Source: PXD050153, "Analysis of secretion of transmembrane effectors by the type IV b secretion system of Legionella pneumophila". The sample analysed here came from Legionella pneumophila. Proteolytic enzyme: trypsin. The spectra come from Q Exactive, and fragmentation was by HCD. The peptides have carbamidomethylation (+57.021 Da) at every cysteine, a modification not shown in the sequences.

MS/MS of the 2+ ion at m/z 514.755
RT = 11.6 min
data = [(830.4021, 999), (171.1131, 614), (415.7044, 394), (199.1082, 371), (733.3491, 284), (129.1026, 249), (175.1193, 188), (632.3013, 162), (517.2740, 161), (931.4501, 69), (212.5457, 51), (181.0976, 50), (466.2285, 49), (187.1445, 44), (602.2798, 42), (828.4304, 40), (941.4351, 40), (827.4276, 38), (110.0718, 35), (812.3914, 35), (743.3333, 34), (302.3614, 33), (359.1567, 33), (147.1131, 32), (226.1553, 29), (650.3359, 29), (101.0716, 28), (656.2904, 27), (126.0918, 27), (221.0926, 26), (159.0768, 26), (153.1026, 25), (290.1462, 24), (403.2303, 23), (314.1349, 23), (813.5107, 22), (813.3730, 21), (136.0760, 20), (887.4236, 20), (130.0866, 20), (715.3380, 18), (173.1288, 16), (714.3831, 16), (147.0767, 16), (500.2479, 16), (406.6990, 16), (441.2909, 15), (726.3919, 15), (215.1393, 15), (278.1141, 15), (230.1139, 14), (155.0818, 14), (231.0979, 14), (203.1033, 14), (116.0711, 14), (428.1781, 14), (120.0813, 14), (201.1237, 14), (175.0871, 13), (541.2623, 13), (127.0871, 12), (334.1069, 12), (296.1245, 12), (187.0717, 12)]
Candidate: PTPTNDIDR
How sure: 0.85
Runners-up: PTPTDNIDR (0.10)
These differ by one swap of neighbours.
Modifications: none; Intensity explained: 71%; Cleavages seen: 7 of 8; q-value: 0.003; Residues whose order the peaks leave open: N5-D6
Annotated peaks, assuming the first: a2 171.1131 | y1 175.1193 | b2-H2O 181.0976 | b2 199.1082 | y2 290.1462 | y3 403.2303 | y7-H2O++ 406.6990 | y7++ 415.7044 | internal PTND 428.1781 | y8++ 466.2285 | y4-H2O 500.2479 | internal PTNDI 541.2623 | y5 632.3013 | internal PTNDID 656.2904 | y6-H2O 715.3380 | y6 733.3491 | y7-H2O 812.3914 | y7-NH3 813.3730 | y7 830.4021 | y8 931.4501